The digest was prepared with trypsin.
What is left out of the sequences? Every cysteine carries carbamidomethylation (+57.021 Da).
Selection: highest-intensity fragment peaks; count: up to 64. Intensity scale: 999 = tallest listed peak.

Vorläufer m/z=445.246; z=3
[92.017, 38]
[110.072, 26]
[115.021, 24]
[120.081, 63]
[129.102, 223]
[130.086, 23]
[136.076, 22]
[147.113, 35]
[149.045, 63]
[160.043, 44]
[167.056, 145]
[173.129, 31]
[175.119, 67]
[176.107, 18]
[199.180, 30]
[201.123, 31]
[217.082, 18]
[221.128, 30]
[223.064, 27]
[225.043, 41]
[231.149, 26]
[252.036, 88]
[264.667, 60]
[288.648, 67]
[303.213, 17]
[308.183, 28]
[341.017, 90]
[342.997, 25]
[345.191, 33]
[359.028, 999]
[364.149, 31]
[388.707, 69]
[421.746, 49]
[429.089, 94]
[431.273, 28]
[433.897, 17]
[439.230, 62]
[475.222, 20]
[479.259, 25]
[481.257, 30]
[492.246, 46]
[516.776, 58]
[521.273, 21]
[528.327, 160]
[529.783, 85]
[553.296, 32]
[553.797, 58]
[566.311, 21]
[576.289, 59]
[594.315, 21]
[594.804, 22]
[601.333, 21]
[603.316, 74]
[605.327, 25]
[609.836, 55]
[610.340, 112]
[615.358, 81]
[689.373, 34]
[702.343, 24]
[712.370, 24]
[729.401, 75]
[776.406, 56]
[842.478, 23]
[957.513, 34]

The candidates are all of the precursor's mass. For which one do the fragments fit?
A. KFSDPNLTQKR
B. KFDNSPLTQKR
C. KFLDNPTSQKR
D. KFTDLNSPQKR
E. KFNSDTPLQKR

The peptide is KFTDLNSPQKR (D). A count of matched b and y ions gives 5 for A, 5 for B, 5 for C, 16 for D and 5 for E.

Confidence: very strong, 99%
Annotated peaks: 120.081: immonium F, 175.119: y1, 264.667: y4++, 303.213: y2, 308.183: y5++, 364.149: internal FTD, 421.746: y7++, 431.273: y3, 475.222: b4-NH3, 479.259: y8++, 492.246: b4, 521.273: y9-NH3++, 528.327: y4, 529.783: y9++, 594.315: y10-H2O++, 594.804: y10-NH3++, 603.316: y10++, 605.327: b5, 615.358: y5, 702.343: b6-NH3, 712.370: y6-NH3, 729.401: y6, 842.478: y7, 957.513: y8